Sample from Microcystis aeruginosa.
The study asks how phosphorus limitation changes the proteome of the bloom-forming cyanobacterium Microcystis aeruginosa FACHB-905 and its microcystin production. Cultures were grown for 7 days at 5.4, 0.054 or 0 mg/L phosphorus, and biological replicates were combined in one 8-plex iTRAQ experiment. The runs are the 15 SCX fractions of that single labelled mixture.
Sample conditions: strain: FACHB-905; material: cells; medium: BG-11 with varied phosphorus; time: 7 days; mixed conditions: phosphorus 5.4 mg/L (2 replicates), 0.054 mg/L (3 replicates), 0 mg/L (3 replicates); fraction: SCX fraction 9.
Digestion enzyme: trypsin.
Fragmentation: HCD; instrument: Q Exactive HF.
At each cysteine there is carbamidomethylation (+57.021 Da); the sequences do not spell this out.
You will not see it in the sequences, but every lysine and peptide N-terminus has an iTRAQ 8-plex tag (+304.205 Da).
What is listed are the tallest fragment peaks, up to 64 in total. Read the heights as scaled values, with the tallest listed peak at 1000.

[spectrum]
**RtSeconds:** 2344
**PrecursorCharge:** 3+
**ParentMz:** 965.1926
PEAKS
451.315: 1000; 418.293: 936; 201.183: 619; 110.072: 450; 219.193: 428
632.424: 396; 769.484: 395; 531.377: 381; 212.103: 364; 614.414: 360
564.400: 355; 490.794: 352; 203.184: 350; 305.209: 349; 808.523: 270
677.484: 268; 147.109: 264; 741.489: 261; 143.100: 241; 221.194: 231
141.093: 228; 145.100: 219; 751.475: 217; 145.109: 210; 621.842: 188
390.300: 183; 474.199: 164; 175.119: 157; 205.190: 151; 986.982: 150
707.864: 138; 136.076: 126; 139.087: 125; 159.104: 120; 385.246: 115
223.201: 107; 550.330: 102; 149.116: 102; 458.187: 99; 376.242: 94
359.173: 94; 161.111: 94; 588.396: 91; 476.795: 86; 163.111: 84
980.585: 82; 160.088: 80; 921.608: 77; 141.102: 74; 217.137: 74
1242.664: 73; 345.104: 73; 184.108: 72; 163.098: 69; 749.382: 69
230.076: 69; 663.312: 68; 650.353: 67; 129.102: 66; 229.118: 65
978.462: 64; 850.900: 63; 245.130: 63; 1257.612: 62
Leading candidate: IITHPNFN[Deamidated]GN[Deamidated]TLDNDIMLIK (confidence 0.95)
PTMs: deamidation on N8 and deamidation on N10; Molecular formula: C115[13C]14H209N31[15N]2O39S; Calculated monoisotopic mass: 2892.5517 Da; Error: +1.5 ppm; Share of listed intensity explained: 64%; Cleavages seen: 13 of 19; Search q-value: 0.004; Measured neutral mass: 2892.556 Da
Marked peaks: 110.072 imm(H), 184.108 int(PN-CO), 212.103 int(PN), 217.137 int(IM-CO), 229.118 int(LD), 230.076 int(DN), 245.130 int(IM), 305.209 tag ion, 345.104 int(DND), 376.242 b4-H2O++, 385.246 b4++, 390.300 a1+, 418.293 b1+, 451.315 y1+, 458.187 int(LDND), 474.199 int(PNFN[Deamidated]), 490.794 b6++, 531.377 b2+, 564.400 y2+, 614.414 b3-H2O+, 621.842 b8++, 632.424 b3+, 650.353 b9++, 677.484 y3+, 707.864 b10++, 741.489 a4+, 749.382 b11-H2O++, 751.475 b4-H2O+, 769.484 b4+, 808.523 y4+, 921.608 y5+, 978.462 b15-NH3++, 980.585 b6+, 986.982 b15++, 1242.664 b8+